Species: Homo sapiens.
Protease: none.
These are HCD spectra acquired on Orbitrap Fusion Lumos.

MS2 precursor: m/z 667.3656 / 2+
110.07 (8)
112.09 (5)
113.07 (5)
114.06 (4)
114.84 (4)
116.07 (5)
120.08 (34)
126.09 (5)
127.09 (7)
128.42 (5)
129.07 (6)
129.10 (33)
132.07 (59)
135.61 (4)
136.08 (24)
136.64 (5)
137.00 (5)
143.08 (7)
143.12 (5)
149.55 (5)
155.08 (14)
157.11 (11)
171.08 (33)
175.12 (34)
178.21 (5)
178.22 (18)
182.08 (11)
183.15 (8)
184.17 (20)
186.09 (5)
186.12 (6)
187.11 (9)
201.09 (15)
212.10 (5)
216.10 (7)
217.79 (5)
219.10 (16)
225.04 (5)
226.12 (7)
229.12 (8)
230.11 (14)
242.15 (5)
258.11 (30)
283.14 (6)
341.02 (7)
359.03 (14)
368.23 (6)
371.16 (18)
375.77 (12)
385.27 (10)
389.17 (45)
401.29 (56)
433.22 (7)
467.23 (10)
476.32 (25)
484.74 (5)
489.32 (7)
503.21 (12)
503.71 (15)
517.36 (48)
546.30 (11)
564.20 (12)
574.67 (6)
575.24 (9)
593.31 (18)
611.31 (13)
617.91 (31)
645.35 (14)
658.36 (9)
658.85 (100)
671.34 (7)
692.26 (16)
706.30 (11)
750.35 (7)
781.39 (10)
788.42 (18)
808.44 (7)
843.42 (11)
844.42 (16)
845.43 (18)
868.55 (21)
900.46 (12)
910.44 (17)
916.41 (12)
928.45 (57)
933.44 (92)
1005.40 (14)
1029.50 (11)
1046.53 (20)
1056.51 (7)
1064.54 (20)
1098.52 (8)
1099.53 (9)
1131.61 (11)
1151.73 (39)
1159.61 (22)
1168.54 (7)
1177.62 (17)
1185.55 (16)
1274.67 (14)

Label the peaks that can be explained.
y1 +R 175.12, y3 +IL 401.29, y7 788.42, y9 +FE 1064.54, y10 +I 1177.62, b4 546.30, b8 933.44, b8^2 467.23, b9 +I 1046.53, b10 +L 1159.61, y1-H2O 157.11, b8-NH3 916.41, b9-NH3 1029.50, a10 1131.61, precursor-H2O^2 658.36, precursor-NH3^2 658.85, imm R-NH3 112.09, imm F 120.08

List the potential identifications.
#1 RIFEGTNDILR (prob. 0.99)

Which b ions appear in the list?
b4, b8, b9 and b10.

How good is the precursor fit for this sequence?
+1.2 ppm, based on a calculated m/z of 667.3648.

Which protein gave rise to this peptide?
Very long-chain specific acyl-CoA dehydrogenase, mitochondrial (ACADVL, P49748), residues 459 to 469.

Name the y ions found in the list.
y1, y3, y7, y9 and y10.